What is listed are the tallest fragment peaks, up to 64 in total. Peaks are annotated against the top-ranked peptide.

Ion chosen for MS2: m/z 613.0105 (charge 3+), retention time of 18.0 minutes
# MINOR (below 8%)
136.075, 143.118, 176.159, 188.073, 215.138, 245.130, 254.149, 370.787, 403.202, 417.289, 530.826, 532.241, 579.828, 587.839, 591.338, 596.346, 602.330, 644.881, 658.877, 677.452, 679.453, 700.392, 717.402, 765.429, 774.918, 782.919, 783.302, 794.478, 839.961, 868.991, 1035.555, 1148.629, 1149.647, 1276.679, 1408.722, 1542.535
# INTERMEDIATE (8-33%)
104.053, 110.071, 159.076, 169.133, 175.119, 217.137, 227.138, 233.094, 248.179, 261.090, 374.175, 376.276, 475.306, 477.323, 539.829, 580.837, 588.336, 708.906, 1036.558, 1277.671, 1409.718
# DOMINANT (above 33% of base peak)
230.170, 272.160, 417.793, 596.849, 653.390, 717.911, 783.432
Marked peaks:
* 376.276 = y1
* 477.323 = y2
* 417.793 = y3^2
* 475.306 = y4^2
* 539.829 = y5^2
* 596.849 = y6^2
* 653.390 = y7^2
* 717.911 = y8^2
* 783.432 = y9^2
* 159.076 = b2
* 272.160 = b3
* 403.202 = b4
* 532.241 = b5
* 530.826 = y5-18^2
* 587.839 = y6-18^2
* 588.336 = y6-17^2
* 644.881 = y7-17^2
* 708.906 = y8-18^2
* 774.918 = y9-17^2
* 254.149 = b3-18
* 217.137 = internal-LM-28
* 233.094 = internal-ME-28
* 245.130 = internal-LM
* 261.090 = internal-ME
* 374.175 = internal-LME
* 602.330 = internal-EDK[TMT6plex]
* 104.053 = imm M
* 230.170 = intact tag
Assignment: TGLMEINEDK[TMT6plex]TK[TMT6plex], 99%
Modified residues: a TMT 6/10/11-plex tag on K10 and a TMT 6/10/11-plex tag on K12; Calculated monoisotopic mass: 1836.0068 Da; Intensity explained: 76%; Bond coverage: 10 of 11; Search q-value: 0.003; Neutral mass: 1836.010 Da

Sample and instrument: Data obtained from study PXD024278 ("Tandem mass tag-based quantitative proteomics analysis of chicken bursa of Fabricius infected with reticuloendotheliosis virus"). The sample analysed here came from Gallus gallus. Sample details: strain: specific-pathogen-free chicken; material: bursa of Fabricius; fraction: 5. Protein cleavage by trypsin. The spectra come from Q Exactive Plus, and fragmentation was by HCD.